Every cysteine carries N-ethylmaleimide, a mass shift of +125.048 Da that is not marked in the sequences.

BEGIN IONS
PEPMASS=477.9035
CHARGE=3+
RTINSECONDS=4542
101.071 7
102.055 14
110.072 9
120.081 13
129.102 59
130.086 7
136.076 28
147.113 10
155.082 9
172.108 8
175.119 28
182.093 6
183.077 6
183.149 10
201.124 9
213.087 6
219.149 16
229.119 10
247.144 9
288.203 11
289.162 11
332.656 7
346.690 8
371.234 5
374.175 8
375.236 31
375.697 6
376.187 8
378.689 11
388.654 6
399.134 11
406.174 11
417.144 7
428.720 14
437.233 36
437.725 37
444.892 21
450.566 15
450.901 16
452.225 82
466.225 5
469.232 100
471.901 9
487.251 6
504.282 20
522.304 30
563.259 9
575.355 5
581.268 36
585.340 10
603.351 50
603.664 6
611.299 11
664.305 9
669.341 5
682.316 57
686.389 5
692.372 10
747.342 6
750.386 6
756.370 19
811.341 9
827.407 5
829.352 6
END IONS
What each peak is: 102.055 = imm(E), 120.081 = imm(F), 136.076 = imm(Y), 175.119 = y1, 201.124 = internal VE-CO, 219.149 = internal FV-CO, 229.119 = internal VE, 247.144 = internal FV, 289.162 = y2, 332.656 = y5-H2O++, 375.236 = b3, 375.697 = b6++, 376.187 = internal FVE, 406.174 = y6-H2O++, 452.225 = y3, 471.901 = parent-H2O+++, 487.251 = b4-NH3, 504.282 = b4, 563.259 = y4-H2O, 575.355 = a5, 581.268 = y4, 585.340 = b5-H2O, 603.351 = b5, 664.305 = y5-H2O, 682.316 = y5, 686.389 = b6-CH4SO, 750.386 = b6, 811.341 = y6-H2O, 829.352 = y6
Interpretation: KFVEVM[+15.9949]TEYNR
Estimated probability: 0.99
Molecular formula: C63H98N16O20S; Calculated monoisotopic mass: 1430.6864 Da; Error: +1.6 ppm; Bond coverage: 8 of 10; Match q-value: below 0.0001; Source protein: Syntaxin-1A (Syx1A, Q24547); Residues: 129-139; Taxon: Drosophila melanogaster; Observed mass: 1430.689 Da; Order taken from the database: K1-V3

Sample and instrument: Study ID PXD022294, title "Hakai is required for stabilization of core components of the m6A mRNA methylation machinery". Sample organism: Drosophila melanogaster. The sample: strain: S2R+; material: cells; genotype: control knockdown (lacZ dsRNA). The protease used was trypsin. Instrument: Q Exactive Plus, HCD.